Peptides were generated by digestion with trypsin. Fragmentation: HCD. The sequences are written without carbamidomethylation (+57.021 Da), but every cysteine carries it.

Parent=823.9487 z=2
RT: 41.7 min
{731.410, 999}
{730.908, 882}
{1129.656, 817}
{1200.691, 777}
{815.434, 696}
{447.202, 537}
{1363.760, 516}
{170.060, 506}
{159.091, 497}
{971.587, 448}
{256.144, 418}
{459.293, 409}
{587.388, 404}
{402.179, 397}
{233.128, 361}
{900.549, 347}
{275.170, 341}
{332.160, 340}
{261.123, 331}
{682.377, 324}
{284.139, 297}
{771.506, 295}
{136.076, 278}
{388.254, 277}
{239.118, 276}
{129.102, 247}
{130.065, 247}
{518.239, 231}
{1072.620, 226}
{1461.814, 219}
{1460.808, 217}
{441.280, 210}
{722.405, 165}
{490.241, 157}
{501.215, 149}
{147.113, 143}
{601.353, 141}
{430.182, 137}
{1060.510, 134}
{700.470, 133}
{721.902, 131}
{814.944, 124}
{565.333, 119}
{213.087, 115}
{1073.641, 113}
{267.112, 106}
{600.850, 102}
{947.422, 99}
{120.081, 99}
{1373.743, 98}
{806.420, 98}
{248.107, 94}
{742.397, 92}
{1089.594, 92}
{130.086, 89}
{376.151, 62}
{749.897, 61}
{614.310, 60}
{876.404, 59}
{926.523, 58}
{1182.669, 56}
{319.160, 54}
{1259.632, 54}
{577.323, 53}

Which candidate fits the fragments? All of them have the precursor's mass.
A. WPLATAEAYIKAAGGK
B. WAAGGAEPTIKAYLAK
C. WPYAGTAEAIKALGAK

Answer: C

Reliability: 99%
Ions assigned: {"y1-18": 129.102, "y1-17": 130.086, "immonium Y": 136.076, "y1": 147.113, "immonium W": 159.091, "internal PY-28": 233.128, "a2": 256.144, "internal PY": 261.123, "y3": 275.170, "b2": 284.139, "internal PYA": 332.160, "y4": 388.254, "b3": 447.202, "y5": 459.293, "a4": 490.241, "b4": 518.239, "y12^2+": 565.333, "y6": 587.388, "y13^2+": 600.850, "y13^2+ iso1": 601.353, "y14^2+": 682.377, "y7": 700.470, "y15-18^2+": 721.902, "y15-18^2+ iso1": 722.405, "y15^2+": 730.908, "y15^2+ iso1": 731.410, "y8": 771.506, "parent-18^2+": 814.944, "parent-17^2+": 815.434, "y9": 900.549, "b9": 947.422, "y10": 971.587, "b10": 1060.510, "y12": 1129.656, "y13": 1200.691, "b12": 1259.632, "y14": 1363.760, "y15": 1460.808, "y15 iso1": 1461.814}